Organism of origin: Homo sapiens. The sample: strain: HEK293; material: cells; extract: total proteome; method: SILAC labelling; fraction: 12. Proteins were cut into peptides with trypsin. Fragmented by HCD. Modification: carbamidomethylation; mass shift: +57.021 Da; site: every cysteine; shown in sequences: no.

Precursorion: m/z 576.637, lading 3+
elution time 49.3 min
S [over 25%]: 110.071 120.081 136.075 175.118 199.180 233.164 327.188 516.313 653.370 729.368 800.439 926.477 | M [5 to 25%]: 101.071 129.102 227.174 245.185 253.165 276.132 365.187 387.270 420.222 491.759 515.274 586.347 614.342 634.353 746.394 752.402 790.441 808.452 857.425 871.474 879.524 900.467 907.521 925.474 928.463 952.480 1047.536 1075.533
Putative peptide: IRMNVDQAFHELVR (near certain, 99%)
Mods: none
Molecular formula: C75H122N24O21S
Calculated mass: 1726.8937 Da
Intensity explained: 67%
Cleavages seen: 9 of 13
From protein: Ras-related protein R-Ras2 (RRAS2, P62070)
Residues: 160-173
Observed mass: 1726.889 Da
Residues the ladder does not order: I1-N4, L12-V13
Peak labels:
ion	m/z
immonium Q	101.071
immonium H	110.071
immonium F	120.081
y1	175.118
b2-NH3	253.165
y5(2+)	327.188
b6(2+)	365.187
y3	387.270
y8-NH3(2+)	491.759
b4	515.274
y4	516.313
a5	586.347
b5	614.342
y5	653.370
b6	729.368
y6	800.439
b7	857.425
y7	871.474
a8	900.467
b8	928.463
a9	1047.536
b9	1075.533